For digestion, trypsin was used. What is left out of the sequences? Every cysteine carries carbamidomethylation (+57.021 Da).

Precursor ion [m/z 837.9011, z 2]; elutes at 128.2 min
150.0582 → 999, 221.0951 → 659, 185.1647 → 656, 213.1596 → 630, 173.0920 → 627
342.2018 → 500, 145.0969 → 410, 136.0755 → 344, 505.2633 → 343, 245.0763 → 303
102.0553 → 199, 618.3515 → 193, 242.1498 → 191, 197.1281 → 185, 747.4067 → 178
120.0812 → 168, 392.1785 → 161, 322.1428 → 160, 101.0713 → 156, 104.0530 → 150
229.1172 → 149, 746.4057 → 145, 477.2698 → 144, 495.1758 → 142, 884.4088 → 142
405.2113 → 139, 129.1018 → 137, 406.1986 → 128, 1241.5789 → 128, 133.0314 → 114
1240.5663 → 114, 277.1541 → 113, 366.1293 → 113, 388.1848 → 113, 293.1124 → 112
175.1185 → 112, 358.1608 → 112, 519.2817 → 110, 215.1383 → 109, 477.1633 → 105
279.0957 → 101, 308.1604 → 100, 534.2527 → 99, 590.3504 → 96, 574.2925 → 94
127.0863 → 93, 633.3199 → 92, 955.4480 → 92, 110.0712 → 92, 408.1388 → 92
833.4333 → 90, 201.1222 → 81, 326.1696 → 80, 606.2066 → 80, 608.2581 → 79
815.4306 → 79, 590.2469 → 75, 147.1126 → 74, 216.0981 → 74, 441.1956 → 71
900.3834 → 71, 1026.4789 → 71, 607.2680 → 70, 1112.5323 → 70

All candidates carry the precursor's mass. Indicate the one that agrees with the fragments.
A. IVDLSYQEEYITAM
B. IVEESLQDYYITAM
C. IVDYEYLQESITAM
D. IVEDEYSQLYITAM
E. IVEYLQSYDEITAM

IVEYLQSYDEITAM, labeled E. Matched ions (b and y): 5 for A, 6 for B, 5 for C, 6 for D and 10 for E.

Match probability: 99%
Fragment ions: imm(Q) 101.0713 | imm(E) 102.0553 | imm(M) 104.0530 | imm(Y) 136.0755 | int(TA-CO) 145.0969 | y1 150.0582 | int(TA) 173.0920 | a2 185.1647 | int(IT-H2O) 197.1281 | int(VE-CO) 201.1222 | b2 213.1596 | int(IT) 215.1383 | int(QS) 216.0981 | y2 221.0951 | int(VE) 229.1172 | int(LQ) 242.1498 | int(DE) 245.0763 | int(YL) 277.1541 | int(YD) 279.0957 | int(EY) 293.1124 | y3 322.1428 | b3 342.2018 | int(DEI) 358.1608 | int(SYD) 366.1293 | int(EYL-H2O) 388.1848 | int(VEY) 392.1785 | int(YLQ) 405.2113 | int(EYL) 406.1986 | int(YDE) 408.1388 | a4 477.2698 | b4 505.2633 | int(EYLQ) 534.2527 | a5 590.3504 | b5 618.3515 | b6 746.4057 | b7-H2O 815.4306 | b7 833.4333 | b10 1240.5663 | b10 isotope 1241.5789